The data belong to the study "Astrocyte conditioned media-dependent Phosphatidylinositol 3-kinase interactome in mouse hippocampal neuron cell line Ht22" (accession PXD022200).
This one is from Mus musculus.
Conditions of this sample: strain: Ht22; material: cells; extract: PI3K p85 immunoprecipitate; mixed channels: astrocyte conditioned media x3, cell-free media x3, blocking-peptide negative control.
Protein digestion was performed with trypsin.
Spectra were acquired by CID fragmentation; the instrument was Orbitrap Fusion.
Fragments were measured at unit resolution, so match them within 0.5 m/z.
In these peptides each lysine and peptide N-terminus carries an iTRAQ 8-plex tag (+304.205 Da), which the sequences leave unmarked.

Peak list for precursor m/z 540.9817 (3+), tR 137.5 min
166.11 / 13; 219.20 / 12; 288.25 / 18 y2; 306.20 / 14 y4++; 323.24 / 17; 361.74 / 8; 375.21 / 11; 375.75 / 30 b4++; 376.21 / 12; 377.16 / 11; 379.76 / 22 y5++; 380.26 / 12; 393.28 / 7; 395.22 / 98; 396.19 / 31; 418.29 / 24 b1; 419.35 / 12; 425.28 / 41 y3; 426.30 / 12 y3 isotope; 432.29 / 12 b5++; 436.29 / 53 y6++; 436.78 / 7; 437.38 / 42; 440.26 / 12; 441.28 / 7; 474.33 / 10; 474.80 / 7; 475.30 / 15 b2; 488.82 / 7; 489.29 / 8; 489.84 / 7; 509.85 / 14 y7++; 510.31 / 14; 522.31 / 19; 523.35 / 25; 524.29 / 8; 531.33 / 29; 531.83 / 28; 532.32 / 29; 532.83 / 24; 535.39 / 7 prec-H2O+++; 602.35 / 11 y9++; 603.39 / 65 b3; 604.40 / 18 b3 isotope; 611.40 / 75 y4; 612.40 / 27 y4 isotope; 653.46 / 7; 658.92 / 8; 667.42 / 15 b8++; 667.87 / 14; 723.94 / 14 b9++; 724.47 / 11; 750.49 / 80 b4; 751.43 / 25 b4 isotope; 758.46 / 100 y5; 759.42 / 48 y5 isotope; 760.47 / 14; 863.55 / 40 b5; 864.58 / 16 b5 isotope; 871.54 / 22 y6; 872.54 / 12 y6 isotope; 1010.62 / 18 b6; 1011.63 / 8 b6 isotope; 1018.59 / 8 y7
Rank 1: IGQFLFWHLR
Certainty: confident, 99%
Modifications: only the fixed ones
Molecular formula: C73[13C]7H117N20[15N]O15
Precursor error: -0.6 ppm
Cleavages seen: 9 of 9
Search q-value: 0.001
Source protein: Phosphatidylinositol 4,5-bisphosphate 3-kinase catalytic subunit beta isoform (Pik3cb, Q8BTI9)
Taxon: Mus musculus
Precursor neutral mass: 1619.923 Da
Residues whose order the peaks leave open: none